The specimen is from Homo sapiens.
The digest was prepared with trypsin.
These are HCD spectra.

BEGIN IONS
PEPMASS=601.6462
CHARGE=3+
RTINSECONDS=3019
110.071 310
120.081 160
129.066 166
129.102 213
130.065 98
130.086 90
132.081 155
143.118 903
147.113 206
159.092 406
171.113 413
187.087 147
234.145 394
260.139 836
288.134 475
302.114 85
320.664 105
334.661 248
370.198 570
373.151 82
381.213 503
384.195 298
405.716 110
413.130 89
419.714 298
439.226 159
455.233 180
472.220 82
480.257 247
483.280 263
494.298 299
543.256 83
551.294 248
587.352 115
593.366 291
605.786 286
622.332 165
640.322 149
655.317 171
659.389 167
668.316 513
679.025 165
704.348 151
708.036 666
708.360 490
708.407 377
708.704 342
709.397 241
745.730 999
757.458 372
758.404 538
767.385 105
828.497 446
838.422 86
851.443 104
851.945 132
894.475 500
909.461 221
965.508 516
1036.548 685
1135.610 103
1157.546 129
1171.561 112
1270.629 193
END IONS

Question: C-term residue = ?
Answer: Lysine [K].

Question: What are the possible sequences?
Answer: TWKDHVAAWDVIFSK
How sure: high, 99%

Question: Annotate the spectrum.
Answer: 143.118 -> internal-VA-CO, 260.139 -> a2, 1036.548 -> y9, 758.404 -> y13(2+), 965.508 -> y8, 668.316 -> b5, 381.213 -> y3, 894.475 -> y7, 288.134 -> b2, 171.113 -> internal-VA, 159.092 -> imm(W), 234.145 -> y2, 110.071 -> imm(H), 494.298 -> y4, 384.195 -> b6(2+), 419.714 -> b7(2+), 593.366 -> y5, 605.786 -> b10(2+), 334.661 -> b5(2+), 480.257 -> internal-KDHV, 909.461 -> b8, 129.102 -> y1-H2O, 147.113 -> y1, 455.233 -> b8(2+), 655.317 -> b11(2+), 120.081 -> imm(F), 439.226 -> y7-NH3(2+), 640.322 -> a5, 851.945 -> y14(2+) isotope, 767.385 -> b6, 851.443 -> y14(2+), 1135.610 -> y10, 130.086 -> y1-NH3, 838.422 -> b7, 302.114 -> internal-WD, 373.151 -> internal-AWD, 472.220 -> internal-AWDV

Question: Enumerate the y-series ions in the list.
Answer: y1, y2, y3, y4, y5, y7, y8, y9, y10, y13 and y14.

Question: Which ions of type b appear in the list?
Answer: b2, b5, b6, b7, b8, b10 and b11.